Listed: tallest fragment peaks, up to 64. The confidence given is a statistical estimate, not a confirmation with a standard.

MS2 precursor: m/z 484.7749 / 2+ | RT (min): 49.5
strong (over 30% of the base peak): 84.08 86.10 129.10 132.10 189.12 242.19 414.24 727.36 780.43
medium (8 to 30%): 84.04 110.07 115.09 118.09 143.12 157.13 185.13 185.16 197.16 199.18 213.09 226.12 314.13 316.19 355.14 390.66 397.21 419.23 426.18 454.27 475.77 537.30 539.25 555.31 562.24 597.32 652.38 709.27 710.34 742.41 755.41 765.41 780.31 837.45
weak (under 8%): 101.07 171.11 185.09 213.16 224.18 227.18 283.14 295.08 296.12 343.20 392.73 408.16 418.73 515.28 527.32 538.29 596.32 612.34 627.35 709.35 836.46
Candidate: KLPDTPQGL
Conf.: 99%
Elemental formula: C43H73N11O14
Precursor error: +1.4 ppm
Matched intensity: 66%
Bond coverage: 5 of 8
Taxon: Homo sapiens
Neutral mass: 967.535 Da
Fragment assignments: 132.10 -> y1+, 189.12 -> y2+, 414.24 -> y4+, 515.28 -> y5+, 727.36 -> y7+, 242.19 -> b2+, 454.27 -> b4+, 555.31 -> b5+, 780.43 -> b7+, 837.45 -> b8+, 419.23 -> b8++, 171.11 -> y2-H2O+, 397.21 -> y4-NH3+, 709.35 -> y7-H2O+, 710.34 -> y7-NH3+, 224.18 -> b2-H2O+, 537.30 -> b5-H2O+, 538.29 -> b5-NH3+, 527.32 -> a5+, 475.77 -> prec-H2O++, 185.09 -> PD-CO internal, 213.09 -> PD internal, 226.12 -> PQ internal, 283.14 -> PQG internal, 296.12 -> PDT-H2O internal, 314.13 -> PDT internal, 539.25 -> PDTPQ internal, 84.04 -> immonium Q-NH3, 84.08 -> immonium K-NH3, 86.10 -> immonium L/I, 101.07 -> immonium Q

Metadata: Sampled organism(s): Homo sapiens. Sample conditions: run type: fraction series; strain: SK-N-MC expressing HLA-A*02:01; material: cells; health: Ewing sarcoma; treatment: interferon gamma; dose: 100 IU/mL; time: 24 h; extract: HLA class I peptides (bb7.2 immunoprecipitation); fraction: 6. No protease was used to prepare these peptides. Tandem mass spectra were obtained on Orbitrap Fusion by means of HCD fragmentation.